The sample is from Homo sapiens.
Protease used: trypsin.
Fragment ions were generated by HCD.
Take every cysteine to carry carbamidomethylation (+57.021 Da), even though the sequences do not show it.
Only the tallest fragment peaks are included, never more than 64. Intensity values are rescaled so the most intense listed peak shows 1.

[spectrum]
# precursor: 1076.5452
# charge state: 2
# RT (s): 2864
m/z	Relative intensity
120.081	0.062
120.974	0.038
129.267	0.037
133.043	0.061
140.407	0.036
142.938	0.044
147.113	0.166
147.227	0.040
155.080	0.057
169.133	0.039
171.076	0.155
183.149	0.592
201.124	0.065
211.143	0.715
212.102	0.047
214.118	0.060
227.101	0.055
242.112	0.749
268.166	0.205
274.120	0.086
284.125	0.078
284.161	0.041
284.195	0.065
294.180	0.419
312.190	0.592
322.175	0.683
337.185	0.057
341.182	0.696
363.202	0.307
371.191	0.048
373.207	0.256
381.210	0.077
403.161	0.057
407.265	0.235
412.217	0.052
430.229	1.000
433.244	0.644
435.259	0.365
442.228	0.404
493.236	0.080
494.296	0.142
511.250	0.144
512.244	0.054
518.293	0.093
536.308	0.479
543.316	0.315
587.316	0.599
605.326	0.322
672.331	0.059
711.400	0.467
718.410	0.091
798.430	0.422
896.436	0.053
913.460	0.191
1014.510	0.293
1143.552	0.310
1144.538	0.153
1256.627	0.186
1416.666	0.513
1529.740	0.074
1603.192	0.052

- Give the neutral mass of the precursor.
  2151.076 Da [(m/z − 1.00728) × 2].

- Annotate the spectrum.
  133.043 [imm. C(cam)], 147.113 [y1], 155.080 [internal GP], 183.149 [internal LP-CO], 201.124 [internal SI], 211.143 [internal LP], 227.101 [internal PE], 268.166 [internal LGP], 274.120 [internal IC], 284.125 [internal GPE], 294.180 [a3], 312.190 [internal PLT], 322.175 [b3], 373.207 [y3], 403.161 [internal CLE], 407.265 [a4], 412.217 [y4-H2O], 430.229 [y4], 435.259 [b4], 518.293 [b5-H2O], 536.308 [b5], 543.316 [y5], 605.326 [b6-H2O], 711.400 [y7], 718.410 [b7-H2O], 798.430 [y8], 896.436 [y9-NH3], 913.460 [y9], 1014.510 [y10], 1143.552 [y11], 1256.627 [y12], 1416.666 [y13], 1529.740 [y14]

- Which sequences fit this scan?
  1. [-17.0265]-QLPLTSICLETDSPALGPEK: near certain

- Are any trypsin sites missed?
  None.

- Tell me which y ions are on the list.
  y1, y3, y4, y5, y7, y8, y9, y10, y11, y12, y13 and y14.